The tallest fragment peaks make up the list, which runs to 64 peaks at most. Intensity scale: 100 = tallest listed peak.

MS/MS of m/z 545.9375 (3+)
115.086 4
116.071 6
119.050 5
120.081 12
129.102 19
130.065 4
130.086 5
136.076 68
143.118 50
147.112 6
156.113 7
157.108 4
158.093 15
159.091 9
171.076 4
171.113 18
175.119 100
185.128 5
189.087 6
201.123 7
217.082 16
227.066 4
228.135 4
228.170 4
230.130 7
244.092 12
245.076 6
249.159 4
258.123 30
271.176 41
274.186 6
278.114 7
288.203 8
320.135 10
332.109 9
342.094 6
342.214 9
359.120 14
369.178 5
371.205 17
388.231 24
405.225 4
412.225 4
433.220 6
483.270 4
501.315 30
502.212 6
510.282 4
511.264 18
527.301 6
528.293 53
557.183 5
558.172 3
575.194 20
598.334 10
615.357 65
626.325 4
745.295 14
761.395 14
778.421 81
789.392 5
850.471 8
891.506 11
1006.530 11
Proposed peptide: AVSEDQDIYNLNVR - firm, 99%
Modifications: none | Calculated monoisotopic mass: 1634.7900 Da | Precursor error: +0.4 ppm | Bond coverage: 10 of 13 | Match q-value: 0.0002 | Protein match: Protein DD3-3 (NEMVEDRAFT_v1g237252, A7SGR6) | Protein's organism: Nematostella vectensis | Measured neutral mass: 1634.791 Da | Residues whose order the peaks leave open: A1-V2, S3-D5
Peak annotations:
115.086 4 unknown
116.071 6 unknown
119.050 5 unknown
120.081 12 unknown
129.102 19 unknown
130.065 4 unknown
130.086 5 unknown
136.076 68 immonium Y
143.118 50 a2
147.112 6 unknown
156.113 7 unknown
157.108 4 y1-H2O
158.093 15 y1-NH3
159.091 9 unknown
171.076 4 unknown
171.113 18 b2
175.119 100 y1
185.128 5 unknown
189.087 6 internal-SE-CO
201.123 7 unknown
217.082 16 internal-SE
227.066 4 internal-ED-H2O
228.135 4 internal-NL
228.170 4 unknown
230.130 7 unknown
244.092 12 internal-DQ
245.076 6 internal-ED
249.159 4 unknown
258.123 30 unknown
271.176 41 unknown
274.186 6 y2
278.114 7 internal-YN
288.203 8 unknown
320.135 10 unknown
332.109 9 internal-SED
342.094 6 unknown
342.214 9 unknown
359.120 14 internal-DQD
369.178 5 b4-H2O
371.205 17 y3-NH3
388.231 24 y3
405.225 4 unknown
412.225 4 unknown
433.220 6 unknown
483.270 4 unknown
501.315 30 y4
502.212 6 b5
510.282 4 unknown
511.264 18 unknown
527.301 6 unknown
528.293 53 unknown
557.183 5 unknown
558.172 3 unknown
575.194 20 unknown
598.334 10 y5-NH3
615.357 65 y5
626.325 4 unknown
745.295 14 b7
761.395 14 y6-NH3
778.421 81 y6
789.392 5 unknown
850.471 8 unknown
891.506 11 y7
1006.530 11 y8

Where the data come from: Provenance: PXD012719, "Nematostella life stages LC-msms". Sampled organism(s): Nematostella vectensis. Proteins were cut into peptides with trypsin. What were the spectra measured on? Q Exactive. Charge deconvolution was applied to those fragments whose charge was readable.